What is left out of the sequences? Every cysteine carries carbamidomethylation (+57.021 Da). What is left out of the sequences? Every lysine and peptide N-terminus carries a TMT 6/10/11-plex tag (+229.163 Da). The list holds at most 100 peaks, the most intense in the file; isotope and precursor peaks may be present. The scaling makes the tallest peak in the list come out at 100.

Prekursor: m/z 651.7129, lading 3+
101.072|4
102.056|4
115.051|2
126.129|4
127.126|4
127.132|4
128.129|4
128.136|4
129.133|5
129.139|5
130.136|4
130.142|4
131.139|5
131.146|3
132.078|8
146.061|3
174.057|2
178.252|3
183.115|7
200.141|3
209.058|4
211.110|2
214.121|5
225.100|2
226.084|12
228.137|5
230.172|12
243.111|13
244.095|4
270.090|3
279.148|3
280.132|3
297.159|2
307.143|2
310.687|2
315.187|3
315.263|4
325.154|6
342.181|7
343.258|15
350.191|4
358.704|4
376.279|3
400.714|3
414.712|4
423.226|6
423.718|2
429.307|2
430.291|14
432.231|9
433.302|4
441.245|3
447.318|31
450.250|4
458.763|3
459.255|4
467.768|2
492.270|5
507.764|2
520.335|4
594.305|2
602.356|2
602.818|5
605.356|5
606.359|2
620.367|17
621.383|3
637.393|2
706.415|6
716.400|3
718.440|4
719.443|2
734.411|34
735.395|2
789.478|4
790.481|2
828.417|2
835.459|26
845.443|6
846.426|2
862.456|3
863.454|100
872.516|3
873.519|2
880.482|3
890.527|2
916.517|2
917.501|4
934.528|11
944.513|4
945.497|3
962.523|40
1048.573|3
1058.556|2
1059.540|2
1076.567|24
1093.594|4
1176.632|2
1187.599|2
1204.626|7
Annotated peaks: imm(Q) 101.072; tag reporter 126.129; tag reporter 127.126; tag reporter 127.132; tag reporter 128.129; tag reporter 128.136; tag reporter 129.133; tag reporter 129.139; tag reporter 130.136; tag reporter 130.142; tag reporter 131.139; tag reporter 131.146; intact tag 230.172; y1 376.279; y2 433.302; b2 492.270; y3 520.335; b3 605.356; b3 isotope 606.359; y4 621.383; b4 718.440; b4 isotope 719.443; b5 789.478; b5 isotope 790.481; b6-H2O 872.516; b6-H2O isotope 873.519; b6 890.527
Possible sequences:
* FDLIATVQNTTSGK [fairly high, 90%]
Mods: only the fixed ones; Elemental formula: C81[13C]8H147N19[15N]2O27; Calculated mass: 1952.0984 Da; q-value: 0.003; Protein's organism: Desulfitobacterium hafniense; Precursor neutral mass: 1952.117 Da; Residues the ladder does not order: F1-D2, V7-T10

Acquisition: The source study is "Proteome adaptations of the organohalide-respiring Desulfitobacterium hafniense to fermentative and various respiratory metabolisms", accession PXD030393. Source species: Desulfitobacterium hafniense DCB-2. The digestion used trypsin. The instrument in this experiment was Orbitrap Fusion Lumos; ions were fragmented by HCD.